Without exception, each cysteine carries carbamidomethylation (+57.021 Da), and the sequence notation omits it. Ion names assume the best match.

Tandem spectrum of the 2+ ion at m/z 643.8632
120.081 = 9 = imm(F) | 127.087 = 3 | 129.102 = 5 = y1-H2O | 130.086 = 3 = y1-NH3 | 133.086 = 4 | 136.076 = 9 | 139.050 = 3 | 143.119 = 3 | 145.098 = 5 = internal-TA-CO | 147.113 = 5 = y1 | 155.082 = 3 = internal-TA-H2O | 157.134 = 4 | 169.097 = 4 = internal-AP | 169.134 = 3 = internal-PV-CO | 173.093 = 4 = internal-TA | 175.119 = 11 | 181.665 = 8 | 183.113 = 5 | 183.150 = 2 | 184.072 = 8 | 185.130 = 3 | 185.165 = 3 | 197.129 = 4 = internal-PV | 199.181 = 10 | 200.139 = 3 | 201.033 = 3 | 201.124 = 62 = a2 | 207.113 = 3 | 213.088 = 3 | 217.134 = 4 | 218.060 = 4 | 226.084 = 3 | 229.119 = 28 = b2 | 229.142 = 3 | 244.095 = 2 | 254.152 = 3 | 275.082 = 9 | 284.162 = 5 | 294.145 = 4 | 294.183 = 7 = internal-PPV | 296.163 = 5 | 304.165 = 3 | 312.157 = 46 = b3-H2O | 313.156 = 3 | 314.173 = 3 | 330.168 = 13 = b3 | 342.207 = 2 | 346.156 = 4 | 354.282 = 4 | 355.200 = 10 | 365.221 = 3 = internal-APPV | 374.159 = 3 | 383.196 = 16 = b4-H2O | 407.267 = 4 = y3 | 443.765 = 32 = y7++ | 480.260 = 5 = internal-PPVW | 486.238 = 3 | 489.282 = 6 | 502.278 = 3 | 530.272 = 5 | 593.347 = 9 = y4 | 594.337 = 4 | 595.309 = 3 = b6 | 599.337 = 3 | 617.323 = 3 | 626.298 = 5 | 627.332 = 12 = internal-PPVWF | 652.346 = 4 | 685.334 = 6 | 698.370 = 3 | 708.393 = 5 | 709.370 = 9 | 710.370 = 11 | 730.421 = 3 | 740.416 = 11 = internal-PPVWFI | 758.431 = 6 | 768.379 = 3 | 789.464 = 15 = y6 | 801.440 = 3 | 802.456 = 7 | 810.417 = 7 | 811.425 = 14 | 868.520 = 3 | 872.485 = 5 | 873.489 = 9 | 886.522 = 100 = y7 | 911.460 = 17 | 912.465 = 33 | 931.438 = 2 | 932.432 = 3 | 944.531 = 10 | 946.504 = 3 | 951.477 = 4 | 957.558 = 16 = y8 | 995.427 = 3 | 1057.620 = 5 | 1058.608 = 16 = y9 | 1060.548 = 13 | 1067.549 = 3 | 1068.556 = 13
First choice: DLTAPPVWFIK
Certainty: very high, 98%
Modified residues: none; Elemental formula: C64H95N13O15; Calculated monoisotopic mass: 1285.7071 Da; Intensity explained: 53%; Bonds covered: 8 of 10; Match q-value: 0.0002; From protein: pH-sensitive adenylate cyclase Rv1264 (Rv1264, P9WMU9); Protein positions: 251-261; Residues the ladder does not order: D1-L2, F9-I10

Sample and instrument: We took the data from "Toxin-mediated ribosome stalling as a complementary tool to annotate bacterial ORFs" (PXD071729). The biological material was derived from Mycobacterium tuberculosis H37Rv. Digest: trypsin. Instrument: Orbitrap Eclipse.